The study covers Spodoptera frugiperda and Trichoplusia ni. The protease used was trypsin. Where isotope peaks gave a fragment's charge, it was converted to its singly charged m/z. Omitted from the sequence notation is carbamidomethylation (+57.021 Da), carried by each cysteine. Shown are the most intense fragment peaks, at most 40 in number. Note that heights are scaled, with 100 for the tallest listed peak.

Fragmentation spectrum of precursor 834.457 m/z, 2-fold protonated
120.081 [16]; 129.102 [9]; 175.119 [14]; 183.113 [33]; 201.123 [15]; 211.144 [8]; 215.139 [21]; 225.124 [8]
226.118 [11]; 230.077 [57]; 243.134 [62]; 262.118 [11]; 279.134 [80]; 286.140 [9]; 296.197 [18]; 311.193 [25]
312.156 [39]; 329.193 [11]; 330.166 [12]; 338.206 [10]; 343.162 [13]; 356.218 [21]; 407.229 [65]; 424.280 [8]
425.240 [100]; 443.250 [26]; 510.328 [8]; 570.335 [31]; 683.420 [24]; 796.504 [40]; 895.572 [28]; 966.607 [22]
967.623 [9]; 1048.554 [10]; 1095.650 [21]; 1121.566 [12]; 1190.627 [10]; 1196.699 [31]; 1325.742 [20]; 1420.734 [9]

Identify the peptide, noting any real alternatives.
- DNIETEAVIIGAIGPR: highly likely

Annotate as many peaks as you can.
y1 (175.119) | b2 (230.077) | y3 (329.193) | b3 (343.162) | y6 (570.335) | y7 (683.420) | y8 (796.504) | y9 (895.572) | y10 (966.607) | y11 (1095.650) | y12 (1196.699) | y13 (1325.742)

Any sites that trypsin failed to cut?
Missed cleavages: none.